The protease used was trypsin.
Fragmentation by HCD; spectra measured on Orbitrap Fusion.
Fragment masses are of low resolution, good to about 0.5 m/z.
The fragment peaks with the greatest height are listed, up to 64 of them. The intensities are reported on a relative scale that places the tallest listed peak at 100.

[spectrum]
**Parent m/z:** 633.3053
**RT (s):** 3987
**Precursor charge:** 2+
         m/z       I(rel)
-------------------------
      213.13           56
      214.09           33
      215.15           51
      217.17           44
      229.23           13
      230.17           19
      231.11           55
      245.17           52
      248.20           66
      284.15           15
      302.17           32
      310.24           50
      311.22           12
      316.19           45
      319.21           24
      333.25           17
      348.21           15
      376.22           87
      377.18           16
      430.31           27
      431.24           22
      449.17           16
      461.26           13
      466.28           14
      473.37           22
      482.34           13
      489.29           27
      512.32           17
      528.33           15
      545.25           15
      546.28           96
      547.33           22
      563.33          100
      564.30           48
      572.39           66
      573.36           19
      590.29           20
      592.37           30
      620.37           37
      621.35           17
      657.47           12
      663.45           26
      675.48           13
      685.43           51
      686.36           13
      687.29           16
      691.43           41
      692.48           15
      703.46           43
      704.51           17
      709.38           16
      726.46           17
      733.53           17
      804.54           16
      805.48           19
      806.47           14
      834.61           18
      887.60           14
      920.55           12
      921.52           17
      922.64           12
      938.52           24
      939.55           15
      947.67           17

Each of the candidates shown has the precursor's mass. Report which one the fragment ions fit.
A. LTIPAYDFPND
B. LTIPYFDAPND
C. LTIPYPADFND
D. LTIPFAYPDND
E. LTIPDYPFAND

E

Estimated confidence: 99%
Fragment matches: b(2) (215.15) | y(2)-H2O (230.17) | y(2) (248.20) | b(3)-H2O (310.24) | y(3) (319.21) | y(4) (466.28) | y(5) (563.33) | y(5) isotope (564.30) | a(6) (675.48) | b(6)-H2O (685.43) | b(6)-H2O isotope (686.36) | b(6) (703.46) | b(6) isotope (704.51) | y(6)-NH3 (709.38) | y(6) (726.46) | y(8) (938.52) | y(8) isotope (939.55) | b(8) (947.67)